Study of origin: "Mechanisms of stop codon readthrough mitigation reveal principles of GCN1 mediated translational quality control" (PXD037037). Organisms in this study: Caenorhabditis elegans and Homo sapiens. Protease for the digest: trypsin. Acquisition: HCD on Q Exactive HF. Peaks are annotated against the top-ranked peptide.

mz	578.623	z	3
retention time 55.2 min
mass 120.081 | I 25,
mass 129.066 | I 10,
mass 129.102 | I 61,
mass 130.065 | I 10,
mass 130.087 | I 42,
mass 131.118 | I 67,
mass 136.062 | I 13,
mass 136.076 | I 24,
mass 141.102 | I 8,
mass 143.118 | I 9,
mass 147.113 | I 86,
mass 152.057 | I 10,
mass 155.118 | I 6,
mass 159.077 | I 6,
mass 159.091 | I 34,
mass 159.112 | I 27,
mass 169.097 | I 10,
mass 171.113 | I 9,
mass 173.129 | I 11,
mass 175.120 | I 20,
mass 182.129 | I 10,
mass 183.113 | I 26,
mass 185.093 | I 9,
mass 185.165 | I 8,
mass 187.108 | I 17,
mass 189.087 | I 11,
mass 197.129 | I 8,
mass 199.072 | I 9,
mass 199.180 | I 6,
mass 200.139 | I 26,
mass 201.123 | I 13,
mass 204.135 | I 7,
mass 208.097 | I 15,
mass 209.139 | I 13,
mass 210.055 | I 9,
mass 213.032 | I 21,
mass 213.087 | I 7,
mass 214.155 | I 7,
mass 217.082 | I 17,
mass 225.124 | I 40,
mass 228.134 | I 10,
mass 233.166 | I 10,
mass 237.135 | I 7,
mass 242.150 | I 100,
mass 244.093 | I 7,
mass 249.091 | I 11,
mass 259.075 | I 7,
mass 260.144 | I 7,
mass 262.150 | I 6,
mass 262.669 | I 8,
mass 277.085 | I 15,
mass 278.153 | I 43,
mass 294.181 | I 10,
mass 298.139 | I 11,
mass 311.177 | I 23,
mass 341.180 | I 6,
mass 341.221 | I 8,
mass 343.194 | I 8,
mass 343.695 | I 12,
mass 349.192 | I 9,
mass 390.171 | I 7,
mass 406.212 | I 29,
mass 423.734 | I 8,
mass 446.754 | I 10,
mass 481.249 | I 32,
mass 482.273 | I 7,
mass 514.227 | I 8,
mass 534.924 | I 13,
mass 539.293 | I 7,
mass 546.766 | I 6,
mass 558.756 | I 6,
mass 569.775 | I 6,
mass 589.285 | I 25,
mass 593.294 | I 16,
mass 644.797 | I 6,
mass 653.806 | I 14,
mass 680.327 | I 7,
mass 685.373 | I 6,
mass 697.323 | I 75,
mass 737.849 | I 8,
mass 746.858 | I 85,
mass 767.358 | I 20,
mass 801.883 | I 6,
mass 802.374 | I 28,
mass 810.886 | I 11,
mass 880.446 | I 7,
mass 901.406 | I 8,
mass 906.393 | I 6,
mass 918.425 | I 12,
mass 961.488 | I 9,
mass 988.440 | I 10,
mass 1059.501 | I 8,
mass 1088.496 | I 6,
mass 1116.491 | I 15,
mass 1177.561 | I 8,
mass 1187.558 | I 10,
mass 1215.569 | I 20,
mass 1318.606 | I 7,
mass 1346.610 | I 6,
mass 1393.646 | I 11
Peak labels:
internal-GA: 129.066
y1-H2O: 129.102
y1-NH3: 130.087
y1: 147.113
internal-VS-CO: 159.112
internal-VS-H2O: 169.097
internal-VS: 187.108
internal-SE-CO: 189.087
internal-SE-H2O: 199.072
internal-QV-CO: 200.139
a2: 214.155
internal-SE: 217.082
b2-NH3: 225.124
internal-QV: 228.134
b2: 242.150
y2-H2O: 260.144
y2: 278.153
b3: 341.221
y3: 349.192
y4: 406.212
y8 2+: 423.734
y9 2+: 481.249
y11 2+: 589.285
y12-H2O 2+: 644.797
y12 2+: 653.806
y13 2+: 697.323
y14-H2O 2+: 737.849
y14 2+: 746.858
y15-H2O 2+: 801.883
y15-NH3 2+: 802.374
y15 2+: 810.886
y9: 961.488
y11: 1177.561
y13: 1393.646
Candidate sequences:
1. IQVSETDDRANVGAMK	99%
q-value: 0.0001; Species: Caenorhabditis elegans; Observed mass: 1732.847 Da; Residues the ladder does not order: T6-D7, R9-V12